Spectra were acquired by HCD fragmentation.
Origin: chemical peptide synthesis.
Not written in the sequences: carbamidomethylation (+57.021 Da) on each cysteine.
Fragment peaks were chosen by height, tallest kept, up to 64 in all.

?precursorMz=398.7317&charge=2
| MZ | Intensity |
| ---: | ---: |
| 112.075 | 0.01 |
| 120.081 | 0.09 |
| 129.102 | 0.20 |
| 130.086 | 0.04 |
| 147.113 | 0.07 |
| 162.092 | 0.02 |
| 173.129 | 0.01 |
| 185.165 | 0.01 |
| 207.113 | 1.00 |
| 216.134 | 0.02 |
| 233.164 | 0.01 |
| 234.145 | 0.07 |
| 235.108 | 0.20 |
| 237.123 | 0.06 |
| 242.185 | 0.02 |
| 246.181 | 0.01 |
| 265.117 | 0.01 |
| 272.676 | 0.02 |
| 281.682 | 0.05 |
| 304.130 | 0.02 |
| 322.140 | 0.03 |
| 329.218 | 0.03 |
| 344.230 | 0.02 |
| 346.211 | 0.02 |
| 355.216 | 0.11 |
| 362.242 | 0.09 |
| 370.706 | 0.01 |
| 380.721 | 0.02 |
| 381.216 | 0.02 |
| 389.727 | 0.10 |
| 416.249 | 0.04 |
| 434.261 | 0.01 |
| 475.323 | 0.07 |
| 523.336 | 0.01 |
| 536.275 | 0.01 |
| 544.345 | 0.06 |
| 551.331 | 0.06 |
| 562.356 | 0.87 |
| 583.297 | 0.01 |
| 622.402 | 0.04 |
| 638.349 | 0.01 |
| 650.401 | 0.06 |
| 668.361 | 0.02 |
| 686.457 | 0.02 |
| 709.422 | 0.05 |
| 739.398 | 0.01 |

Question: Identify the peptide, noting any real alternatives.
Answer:
#1 SFSLKSK (0.99)

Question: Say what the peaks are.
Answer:
imm F 120.08
y(1)-H2O 129.10
y(1)-NH3 130.09
y(1) 147.11
a(2) 207.11
y(2)-H2O 216.13
y(2) 234.15
b(2) 235.11
int LK 242.19
y(5)-H2O 2+ 272.68
y(5) 2+ 281.68
b(3)-H2O 304.13
b(3) 322.14
int SLK 329.22
y(3)-H2O 344.23
y(6)-H2O 2+ 346.21
y(6) 2+ 355.22
y(3) 362.24
precursor-H2O 2+ 389.73
int SLKS 416.25
y(4) 475.32
y(5)-H2O 544.35
y(5) 562.36
y(6) 709.42

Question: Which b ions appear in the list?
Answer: b2 and b3.

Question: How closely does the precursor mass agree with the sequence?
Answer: By calculation the m/z is 398.7318, which means an error of -0.3 ppm.

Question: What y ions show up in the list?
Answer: y1, y2, y3, y4, y5 and y6.

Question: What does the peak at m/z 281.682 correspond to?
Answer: The signal at m/z 281.682 corresponds to y(5) 2+, namely the last 5 residues (SLKSK), charge 2+.